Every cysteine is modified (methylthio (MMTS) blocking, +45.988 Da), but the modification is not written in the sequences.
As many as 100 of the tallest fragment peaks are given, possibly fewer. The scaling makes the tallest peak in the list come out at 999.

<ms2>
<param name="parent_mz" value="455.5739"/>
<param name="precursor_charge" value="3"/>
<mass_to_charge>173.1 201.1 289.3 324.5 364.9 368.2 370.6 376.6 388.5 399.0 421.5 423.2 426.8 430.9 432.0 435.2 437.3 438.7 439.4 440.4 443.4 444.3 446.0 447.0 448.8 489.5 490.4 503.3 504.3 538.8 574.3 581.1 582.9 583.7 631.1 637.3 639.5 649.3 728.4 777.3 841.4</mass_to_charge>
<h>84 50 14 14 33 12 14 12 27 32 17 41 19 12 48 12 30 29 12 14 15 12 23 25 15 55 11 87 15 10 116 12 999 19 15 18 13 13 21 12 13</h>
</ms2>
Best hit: SLWHLPQDVNR (prob. 0.99)
Calculated mass: 1363.6997 Da | Mass error: +0.1 ppm | Matched intensity: 68% | Backbone bonds with an ion: 4 of 10 | Protein: Large ribosomal subunit protein mL46 (BEMITA_LOCUS6812, A0A9P0ACG1) | Species: Bemisia tabaci | Neutral mass: 1363.700 Da
Interpreted peaks:
173.1: a2
201.1: b2
364.9: y6^2+
432.0: b7^2+
489.5: b8^2+
503.3: y4
504.3: y4 13C
582.9: y9^2+
728.4: y6

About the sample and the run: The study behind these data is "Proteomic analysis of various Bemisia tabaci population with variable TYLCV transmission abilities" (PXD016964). Source species: Bemisia tabaci. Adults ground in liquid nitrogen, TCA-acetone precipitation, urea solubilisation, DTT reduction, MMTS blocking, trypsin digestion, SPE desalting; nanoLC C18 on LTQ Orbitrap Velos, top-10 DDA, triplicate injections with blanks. The protease here was trypsin. Mass spectrometer: LTQ Orbitrap Velos. Low-resolution MS/MS; allow 0.5 m/z on fragment masses.